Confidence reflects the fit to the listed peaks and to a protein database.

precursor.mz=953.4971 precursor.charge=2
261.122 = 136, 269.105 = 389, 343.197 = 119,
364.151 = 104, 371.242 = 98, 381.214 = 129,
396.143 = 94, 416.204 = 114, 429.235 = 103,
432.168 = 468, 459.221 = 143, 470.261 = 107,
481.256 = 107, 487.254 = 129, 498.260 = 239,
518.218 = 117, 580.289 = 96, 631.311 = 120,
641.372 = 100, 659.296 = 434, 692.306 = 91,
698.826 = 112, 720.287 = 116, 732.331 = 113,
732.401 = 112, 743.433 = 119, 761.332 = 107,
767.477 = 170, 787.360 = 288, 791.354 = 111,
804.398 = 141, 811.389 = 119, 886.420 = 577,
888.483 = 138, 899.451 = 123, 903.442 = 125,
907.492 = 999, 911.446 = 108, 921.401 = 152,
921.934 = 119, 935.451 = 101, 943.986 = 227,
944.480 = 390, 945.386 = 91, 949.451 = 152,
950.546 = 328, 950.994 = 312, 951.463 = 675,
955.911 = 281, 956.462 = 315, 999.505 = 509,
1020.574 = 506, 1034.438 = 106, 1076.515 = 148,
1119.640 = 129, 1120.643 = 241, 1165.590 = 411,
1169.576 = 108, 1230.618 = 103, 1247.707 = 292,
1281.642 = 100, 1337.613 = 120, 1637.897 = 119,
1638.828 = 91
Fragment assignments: 381.214 [y3], 907.492 [y8], 1020.574 [y9], 1119.640 [y10], 1247.707 [y11], 1637.897 [y14], 269.105 [b2], 432.168 [b3], 659.296 [b5], 787.360 [b6], 886.420 [b7], 999.505 [b8], 1165.590 [b10-H2O], 944.480 [precursor-H2O^2], 343.197 [internal LQT]
First choice: MHYNLQVLPSLQTSFK
Estimated probability: 0.90
Runners-up: n/a
Modified residues: none
Molecular formula: C87H136N22O24S
Matched intensity: 44%
Bond coverage: 7 of 15
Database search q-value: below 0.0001
Precursor neutral mass: 1904.980 Da

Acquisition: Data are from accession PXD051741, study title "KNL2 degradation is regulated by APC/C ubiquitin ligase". The sample analysed here came from Arabidopsis thaliana. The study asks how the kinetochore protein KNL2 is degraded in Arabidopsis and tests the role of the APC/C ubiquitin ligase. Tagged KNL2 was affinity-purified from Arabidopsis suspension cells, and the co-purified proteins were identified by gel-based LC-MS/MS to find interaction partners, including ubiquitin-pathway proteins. Sample conditions: extract: IgG bead affinity purification, in-gel tryptic digest. Digestion of the proteins employed trypsin. Instrument for these spectra: maXis.